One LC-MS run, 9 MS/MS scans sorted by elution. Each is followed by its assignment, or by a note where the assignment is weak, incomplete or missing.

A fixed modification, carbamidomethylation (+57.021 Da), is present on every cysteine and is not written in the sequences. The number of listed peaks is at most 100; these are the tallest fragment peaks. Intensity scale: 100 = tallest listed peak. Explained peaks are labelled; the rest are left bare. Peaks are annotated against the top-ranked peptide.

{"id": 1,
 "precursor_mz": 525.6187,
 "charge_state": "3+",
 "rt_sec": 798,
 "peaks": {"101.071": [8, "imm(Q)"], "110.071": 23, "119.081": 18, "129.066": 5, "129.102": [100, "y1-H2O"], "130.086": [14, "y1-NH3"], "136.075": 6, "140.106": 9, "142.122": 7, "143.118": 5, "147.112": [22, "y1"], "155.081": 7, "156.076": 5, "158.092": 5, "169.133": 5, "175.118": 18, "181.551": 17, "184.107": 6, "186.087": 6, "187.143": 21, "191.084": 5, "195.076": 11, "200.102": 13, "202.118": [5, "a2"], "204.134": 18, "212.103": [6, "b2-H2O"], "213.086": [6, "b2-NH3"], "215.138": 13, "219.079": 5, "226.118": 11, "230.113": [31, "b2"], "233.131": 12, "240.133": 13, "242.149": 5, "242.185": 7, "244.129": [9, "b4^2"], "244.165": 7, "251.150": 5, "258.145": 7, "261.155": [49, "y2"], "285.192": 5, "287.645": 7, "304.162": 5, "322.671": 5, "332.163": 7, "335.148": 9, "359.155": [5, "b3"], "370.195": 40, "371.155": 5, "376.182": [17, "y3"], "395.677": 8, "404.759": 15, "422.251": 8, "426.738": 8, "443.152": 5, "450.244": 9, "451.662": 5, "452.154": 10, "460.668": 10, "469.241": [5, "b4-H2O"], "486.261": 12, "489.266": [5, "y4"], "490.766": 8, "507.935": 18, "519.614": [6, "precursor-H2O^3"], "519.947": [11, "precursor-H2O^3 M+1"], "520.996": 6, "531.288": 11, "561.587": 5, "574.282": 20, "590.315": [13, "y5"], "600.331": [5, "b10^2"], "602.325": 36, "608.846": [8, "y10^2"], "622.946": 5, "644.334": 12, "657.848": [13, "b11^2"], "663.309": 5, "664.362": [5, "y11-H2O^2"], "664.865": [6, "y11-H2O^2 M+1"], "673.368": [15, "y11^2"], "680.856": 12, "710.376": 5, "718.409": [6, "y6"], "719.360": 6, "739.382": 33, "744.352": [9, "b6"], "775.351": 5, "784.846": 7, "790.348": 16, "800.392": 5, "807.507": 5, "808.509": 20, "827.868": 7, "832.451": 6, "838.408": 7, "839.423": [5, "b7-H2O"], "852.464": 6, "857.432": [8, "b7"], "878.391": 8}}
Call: TQEKEQIKTLN(+0.98)NK [0.98]

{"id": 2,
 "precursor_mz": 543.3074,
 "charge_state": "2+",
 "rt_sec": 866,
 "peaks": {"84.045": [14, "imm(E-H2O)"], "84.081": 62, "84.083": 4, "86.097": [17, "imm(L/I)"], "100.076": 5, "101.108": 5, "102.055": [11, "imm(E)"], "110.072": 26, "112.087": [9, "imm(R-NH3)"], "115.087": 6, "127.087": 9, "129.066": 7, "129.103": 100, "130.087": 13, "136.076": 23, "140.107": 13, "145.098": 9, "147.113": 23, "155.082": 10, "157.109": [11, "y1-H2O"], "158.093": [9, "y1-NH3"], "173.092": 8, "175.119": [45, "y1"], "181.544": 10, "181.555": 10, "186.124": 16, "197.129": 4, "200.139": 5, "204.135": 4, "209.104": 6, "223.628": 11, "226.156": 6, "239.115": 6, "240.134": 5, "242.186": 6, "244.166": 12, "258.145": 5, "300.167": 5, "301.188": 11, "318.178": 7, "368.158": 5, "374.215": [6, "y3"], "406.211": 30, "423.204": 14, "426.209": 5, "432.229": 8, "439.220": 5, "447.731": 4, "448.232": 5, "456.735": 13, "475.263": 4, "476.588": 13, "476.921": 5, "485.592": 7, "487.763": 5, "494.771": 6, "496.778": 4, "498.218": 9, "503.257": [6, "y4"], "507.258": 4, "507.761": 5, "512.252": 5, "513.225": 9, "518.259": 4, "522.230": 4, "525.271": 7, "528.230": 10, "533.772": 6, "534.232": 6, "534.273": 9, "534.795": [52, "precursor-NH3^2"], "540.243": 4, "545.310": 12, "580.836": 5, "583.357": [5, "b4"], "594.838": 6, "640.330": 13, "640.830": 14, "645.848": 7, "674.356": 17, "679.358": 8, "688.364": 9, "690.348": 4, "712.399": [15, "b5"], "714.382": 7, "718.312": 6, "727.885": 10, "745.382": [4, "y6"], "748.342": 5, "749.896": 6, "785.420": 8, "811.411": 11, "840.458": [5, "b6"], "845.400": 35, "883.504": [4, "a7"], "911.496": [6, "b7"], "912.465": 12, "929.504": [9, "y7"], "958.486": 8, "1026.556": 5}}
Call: RK(+56.03)LEEQAR [0.75]

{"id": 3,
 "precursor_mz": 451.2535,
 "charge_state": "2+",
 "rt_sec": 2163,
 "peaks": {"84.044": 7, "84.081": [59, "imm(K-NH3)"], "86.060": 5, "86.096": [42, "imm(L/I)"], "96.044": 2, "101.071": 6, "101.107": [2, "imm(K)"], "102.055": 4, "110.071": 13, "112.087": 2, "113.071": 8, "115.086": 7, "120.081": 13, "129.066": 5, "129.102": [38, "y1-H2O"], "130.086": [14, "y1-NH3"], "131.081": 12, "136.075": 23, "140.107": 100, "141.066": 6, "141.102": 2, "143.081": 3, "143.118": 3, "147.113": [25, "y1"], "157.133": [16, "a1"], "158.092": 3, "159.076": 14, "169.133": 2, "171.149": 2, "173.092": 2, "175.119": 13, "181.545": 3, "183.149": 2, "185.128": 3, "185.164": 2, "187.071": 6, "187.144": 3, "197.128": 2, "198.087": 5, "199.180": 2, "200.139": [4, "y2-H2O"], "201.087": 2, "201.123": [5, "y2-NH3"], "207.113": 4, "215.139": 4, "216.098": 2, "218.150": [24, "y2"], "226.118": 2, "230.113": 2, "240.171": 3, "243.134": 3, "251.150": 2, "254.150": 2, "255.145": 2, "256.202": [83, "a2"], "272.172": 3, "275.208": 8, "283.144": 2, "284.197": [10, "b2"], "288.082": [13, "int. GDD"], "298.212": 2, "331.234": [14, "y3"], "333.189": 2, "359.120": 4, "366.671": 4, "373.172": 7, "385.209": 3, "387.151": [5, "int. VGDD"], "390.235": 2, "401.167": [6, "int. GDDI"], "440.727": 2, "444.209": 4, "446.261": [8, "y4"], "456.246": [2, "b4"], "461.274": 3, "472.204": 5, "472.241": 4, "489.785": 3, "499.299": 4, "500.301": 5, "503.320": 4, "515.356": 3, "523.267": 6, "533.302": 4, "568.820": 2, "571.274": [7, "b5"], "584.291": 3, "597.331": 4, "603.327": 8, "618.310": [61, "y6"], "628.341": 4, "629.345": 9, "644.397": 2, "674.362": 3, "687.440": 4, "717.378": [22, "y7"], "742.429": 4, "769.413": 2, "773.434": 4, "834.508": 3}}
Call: K(+56.03)VGDDIAK [0.90]

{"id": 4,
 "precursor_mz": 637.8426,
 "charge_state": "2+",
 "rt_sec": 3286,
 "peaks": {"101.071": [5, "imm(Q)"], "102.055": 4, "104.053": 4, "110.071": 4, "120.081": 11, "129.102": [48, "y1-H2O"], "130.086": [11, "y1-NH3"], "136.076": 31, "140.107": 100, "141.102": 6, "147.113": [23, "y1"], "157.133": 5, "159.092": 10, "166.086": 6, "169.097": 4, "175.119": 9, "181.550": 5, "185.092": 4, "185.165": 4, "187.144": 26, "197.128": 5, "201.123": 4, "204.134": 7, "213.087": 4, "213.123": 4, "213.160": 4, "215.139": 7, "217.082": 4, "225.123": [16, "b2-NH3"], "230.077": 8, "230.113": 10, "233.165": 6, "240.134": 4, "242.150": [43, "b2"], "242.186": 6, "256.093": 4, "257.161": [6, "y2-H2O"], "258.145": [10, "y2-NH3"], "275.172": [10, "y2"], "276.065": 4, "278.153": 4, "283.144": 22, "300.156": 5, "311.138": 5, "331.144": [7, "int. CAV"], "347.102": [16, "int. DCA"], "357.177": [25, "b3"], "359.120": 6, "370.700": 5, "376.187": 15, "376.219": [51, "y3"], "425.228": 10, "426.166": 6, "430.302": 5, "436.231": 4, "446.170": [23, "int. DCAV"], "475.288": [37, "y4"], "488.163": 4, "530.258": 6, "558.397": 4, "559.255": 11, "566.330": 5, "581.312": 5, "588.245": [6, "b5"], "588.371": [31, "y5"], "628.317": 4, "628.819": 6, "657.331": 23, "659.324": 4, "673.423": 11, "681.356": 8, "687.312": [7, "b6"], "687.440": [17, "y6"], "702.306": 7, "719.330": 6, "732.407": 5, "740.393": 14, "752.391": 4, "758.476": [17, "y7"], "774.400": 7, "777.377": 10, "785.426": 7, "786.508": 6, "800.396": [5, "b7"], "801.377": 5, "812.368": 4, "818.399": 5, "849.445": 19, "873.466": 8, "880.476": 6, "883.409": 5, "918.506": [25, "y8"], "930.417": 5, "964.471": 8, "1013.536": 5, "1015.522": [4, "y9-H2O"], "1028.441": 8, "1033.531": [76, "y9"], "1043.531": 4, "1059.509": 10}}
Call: GK(+56.03)DCAVIVTQK [0.90]

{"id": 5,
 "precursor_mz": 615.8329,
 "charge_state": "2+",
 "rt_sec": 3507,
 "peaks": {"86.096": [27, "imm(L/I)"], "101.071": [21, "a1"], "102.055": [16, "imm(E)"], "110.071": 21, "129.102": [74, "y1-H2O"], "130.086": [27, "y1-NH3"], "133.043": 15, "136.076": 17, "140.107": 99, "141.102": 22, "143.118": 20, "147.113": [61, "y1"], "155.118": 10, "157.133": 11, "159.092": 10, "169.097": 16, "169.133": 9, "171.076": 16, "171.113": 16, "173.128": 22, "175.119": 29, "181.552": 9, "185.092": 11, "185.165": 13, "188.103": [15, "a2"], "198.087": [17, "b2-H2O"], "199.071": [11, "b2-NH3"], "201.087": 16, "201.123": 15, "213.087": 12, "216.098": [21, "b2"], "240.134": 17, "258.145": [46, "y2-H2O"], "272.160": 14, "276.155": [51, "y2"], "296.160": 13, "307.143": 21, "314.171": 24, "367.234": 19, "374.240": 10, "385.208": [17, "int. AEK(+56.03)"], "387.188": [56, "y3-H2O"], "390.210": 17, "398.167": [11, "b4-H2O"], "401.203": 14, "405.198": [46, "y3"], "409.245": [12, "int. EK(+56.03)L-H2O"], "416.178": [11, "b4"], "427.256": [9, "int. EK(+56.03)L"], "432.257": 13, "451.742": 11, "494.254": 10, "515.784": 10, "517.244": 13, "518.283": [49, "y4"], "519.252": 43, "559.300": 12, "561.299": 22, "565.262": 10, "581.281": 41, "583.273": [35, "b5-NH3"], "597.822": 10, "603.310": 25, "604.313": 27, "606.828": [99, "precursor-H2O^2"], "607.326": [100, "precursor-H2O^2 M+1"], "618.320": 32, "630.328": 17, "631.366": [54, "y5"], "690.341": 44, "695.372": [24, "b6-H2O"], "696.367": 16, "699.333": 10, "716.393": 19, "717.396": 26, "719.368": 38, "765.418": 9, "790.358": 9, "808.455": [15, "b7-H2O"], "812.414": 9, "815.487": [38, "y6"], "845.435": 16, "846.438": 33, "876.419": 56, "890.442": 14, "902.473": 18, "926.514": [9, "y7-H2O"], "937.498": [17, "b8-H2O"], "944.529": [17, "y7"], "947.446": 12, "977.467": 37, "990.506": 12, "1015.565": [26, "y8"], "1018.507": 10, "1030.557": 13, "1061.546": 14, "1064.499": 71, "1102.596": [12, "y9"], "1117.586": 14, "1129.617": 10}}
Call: QSAEK(+56.03)LIEEK [0.90]

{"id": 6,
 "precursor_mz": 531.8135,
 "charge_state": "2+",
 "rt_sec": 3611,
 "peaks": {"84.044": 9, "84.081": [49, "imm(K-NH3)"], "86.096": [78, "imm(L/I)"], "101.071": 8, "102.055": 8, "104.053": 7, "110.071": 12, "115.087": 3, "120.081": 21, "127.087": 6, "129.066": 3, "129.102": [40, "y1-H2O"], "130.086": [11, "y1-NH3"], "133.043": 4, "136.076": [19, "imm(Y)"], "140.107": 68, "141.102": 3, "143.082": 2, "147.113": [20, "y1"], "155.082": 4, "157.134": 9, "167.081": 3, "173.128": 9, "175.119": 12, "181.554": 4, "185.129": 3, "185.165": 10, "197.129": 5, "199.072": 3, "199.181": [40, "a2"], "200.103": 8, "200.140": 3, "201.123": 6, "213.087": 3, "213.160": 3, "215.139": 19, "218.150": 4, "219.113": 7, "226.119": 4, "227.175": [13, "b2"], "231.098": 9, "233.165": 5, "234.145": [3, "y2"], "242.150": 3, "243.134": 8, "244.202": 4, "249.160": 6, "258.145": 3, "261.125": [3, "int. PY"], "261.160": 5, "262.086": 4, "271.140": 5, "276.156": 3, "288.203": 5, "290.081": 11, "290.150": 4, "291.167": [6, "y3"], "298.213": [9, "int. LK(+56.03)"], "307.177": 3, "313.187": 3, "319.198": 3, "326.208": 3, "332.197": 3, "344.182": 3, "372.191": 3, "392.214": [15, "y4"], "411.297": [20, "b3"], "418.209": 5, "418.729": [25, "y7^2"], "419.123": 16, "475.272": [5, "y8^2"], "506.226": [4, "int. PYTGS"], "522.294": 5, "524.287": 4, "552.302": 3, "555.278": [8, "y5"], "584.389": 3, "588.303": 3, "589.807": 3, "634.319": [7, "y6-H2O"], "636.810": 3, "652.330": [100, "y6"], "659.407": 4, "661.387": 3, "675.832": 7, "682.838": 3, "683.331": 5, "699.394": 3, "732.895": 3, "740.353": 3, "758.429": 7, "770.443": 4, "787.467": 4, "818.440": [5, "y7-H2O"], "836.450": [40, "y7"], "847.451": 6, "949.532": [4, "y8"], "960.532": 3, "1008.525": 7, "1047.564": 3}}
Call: LLK(+56.03)PYTGSK [0.90]

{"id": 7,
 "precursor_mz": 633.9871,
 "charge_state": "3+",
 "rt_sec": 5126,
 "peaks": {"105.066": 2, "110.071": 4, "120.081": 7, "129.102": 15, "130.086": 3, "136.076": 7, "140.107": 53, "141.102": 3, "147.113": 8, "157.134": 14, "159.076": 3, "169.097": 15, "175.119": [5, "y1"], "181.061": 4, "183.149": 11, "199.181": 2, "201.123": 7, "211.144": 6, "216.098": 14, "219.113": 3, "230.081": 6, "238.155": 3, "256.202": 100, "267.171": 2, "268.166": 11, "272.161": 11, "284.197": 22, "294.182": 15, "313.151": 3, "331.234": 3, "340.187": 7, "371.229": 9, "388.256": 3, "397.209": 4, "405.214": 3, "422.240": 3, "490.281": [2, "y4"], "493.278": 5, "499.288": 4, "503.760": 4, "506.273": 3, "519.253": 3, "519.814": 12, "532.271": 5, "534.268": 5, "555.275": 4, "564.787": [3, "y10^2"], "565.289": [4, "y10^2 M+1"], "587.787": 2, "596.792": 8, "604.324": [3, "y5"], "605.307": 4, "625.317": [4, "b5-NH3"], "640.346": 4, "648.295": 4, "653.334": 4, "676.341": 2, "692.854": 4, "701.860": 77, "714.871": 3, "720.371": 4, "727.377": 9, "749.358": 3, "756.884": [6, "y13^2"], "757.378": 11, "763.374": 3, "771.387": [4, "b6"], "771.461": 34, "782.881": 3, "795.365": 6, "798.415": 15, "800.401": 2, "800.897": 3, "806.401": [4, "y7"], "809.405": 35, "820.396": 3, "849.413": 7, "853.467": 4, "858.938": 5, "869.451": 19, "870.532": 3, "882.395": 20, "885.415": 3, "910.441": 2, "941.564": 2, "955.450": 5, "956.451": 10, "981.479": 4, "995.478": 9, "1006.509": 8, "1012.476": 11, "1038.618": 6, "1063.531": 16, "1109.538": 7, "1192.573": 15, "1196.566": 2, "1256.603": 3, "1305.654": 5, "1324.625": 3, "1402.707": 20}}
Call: KEEK(+56.03)AEPPQAMNALMR with an M+1 precursor [0.20]; alternatively K(+56.03)EEKAEPPQAMNALMR with an M+1 precursor [0.20]

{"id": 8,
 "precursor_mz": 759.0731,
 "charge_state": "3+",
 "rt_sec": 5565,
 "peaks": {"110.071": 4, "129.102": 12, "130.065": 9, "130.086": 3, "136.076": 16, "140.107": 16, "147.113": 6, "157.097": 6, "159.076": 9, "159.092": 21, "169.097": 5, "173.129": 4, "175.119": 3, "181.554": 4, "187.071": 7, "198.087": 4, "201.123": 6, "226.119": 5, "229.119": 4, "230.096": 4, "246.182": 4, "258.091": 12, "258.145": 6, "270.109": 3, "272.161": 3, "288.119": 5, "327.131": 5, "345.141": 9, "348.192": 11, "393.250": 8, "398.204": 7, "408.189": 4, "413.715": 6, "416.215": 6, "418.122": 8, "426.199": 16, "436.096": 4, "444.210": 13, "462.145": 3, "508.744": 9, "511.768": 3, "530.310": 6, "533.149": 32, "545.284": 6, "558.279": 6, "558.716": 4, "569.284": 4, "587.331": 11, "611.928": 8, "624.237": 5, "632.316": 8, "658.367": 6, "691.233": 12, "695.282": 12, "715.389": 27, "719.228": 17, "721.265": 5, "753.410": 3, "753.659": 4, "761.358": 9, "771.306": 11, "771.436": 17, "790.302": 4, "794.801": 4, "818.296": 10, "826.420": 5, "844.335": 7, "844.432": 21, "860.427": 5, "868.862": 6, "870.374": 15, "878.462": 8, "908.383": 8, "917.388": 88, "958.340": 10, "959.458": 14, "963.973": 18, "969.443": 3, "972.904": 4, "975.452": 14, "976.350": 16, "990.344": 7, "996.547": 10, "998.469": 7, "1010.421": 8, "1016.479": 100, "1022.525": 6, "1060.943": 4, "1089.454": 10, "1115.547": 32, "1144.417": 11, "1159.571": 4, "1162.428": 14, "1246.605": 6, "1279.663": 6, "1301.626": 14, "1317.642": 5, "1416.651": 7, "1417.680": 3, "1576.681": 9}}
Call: no reliable match

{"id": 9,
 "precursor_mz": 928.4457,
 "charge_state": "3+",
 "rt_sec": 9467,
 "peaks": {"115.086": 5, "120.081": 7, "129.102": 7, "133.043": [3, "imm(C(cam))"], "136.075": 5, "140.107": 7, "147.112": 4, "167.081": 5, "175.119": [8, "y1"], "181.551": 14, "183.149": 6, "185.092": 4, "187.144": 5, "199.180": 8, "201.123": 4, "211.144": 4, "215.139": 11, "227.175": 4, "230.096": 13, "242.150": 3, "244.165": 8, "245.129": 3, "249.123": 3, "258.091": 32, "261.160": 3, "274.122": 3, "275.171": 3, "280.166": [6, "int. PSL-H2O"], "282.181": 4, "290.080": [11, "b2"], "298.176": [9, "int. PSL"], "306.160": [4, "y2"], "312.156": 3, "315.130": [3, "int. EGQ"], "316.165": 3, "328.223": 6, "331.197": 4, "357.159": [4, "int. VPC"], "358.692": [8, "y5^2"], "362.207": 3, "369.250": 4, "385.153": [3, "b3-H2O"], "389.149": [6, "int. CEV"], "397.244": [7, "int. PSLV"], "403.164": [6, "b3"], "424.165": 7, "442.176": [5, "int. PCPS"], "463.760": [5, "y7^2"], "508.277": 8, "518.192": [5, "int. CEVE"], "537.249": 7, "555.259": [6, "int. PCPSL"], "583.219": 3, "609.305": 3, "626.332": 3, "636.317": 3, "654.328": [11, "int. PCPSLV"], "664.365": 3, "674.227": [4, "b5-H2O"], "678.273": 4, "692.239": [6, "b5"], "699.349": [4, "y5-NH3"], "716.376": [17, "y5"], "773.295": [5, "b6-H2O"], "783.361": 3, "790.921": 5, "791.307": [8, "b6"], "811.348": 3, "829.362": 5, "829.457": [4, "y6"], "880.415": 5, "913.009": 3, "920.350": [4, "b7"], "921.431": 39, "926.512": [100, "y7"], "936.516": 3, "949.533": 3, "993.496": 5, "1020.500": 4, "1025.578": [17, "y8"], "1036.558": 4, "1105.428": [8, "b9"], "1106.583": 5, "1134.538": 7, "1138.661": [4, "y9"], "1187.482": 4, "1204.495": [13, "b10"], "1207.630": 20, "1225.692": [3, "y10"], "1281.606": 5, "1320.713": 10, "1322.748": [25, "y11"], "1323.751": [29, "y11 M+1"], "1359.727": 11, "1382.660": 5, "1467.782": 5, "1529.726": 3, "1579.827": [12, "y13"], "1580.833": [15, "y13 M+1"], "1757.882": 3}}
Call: ECICEVEGQVPCPSLVPLPK(+56.03)EMR [0.90]

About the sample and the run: Organisms in this study: Escherichia coli and Homo sapiens. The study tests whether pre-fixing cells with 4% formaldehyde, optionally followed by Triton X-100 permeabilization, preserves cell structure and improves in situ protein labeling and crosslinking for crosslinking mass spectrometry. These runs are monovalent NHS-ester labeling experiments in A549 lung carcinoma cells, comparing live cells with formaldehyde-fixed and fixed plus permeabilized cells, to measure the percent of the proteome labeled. Sample conditions: strain: A549; material: cells; treatment: no fixation; dose: 1 mM labeling reagent; time: 30 min labeling; medium: Ham's F-12K with 10% FBS. Enzyme: trypsin. Mass spectrometer Orbitrap Eclipse, fragmentation HCD.